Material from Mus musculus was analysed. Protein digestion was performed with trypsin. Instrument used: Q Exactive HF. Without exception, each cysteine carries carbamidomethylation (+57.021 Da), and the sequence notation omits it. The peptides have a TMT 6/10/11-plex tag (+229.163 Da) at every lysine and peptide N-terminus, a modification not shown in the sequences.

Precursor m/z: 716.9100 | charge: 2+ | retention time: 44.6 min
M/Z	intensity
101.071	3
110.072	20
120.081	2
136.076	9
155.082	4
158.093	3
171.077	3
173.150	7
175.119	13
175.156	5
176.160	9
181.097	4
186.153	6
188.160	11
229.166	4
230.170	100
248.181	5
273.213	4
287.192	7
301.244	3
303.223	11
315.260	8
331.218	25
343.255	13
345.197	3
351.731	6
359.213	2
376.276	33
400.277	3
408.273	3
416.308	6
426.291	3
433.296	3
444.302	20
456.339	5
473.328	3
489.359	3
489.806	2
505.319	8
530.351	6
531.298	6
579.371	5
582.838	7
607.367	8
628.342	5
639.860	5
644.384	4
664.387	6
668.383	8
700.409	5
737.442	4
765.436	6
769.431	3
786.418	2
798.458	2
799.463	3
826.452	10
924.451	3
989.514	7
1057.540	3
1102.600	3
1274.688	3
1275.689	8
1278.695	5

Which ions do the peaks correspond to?
136.076: Imm-Y; 230.170: intact tag; 303.223: a1; 331.218: b1; 376.276: y1; 416.308: a2; 426.291: b2-H2O; 444.302: b2; 505.319: y2; 579.371: a3; 607.367: b3; 664.387: b4; 668.383: y3; 737.442: a5; 765.436: b5; 769.431: y4; 826.452: y5; 989.514: y6; 1057.540: b7; 1102.600: y7

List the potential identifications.
TLYGTYEK (almost certain, 99%)